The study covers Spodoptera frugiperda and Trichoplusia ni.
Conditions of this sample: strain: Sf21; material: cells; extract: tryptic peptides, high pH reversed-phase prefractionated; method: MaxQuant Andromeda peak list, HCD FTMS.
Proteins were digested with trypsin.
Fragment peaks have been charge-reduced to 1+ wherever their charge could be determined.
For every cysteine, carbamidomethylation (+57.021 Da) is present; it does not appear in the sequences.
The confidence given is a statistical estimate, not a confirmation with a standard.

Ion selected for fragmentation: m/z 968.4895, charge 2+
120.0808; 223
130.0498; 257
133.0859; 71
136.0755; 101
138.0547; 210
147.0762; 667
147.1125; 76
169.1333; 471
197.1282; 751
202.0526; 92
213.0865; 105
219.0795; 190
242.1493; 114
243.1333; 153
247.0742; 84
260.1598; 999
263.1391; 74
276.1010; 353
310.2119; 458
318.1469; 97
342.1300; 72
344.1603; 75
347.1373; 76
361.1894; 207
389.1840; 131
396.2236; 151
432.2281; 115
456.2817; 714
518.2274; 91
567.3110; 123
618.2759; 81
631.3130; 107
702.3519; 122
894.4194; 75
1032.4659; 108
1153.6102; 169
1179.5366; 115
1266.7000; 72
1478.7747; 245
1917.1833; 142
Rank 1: AGLEM(ox)IASENFTSLPVLQ
Match confidence: very high
Theoretical neutral mass: 1934.9659 Da; Share of listed intensity explained: 64%; Bond coverage: 9 of 17; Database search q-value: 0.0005; Precursor neutral mass: 1934.964 Da; Cleavage: one end was not made by the enzyme; Residues whose order the peaks leave open: A1-L3, E4-M5, S8-N10, T12-L14, P15-V16
Ions assigned: 120.08 [immonium F] | 130.05 [y1-NH3] | 147.08 [y1] | 169.13 [internal PV-CO] | 197.13 [internal PV] | 242.15 [b3] | 243.13 [y2-NH3] | 260.16 [y2] | 310.21 [internal LPV] | 456.28 [y4] | 518.23 [b5] | 567.31 [b6-CH4SO] | 631.31 [b6] | 702.35 [b7] | 1032.47 [b10] | 1179.54 [b11]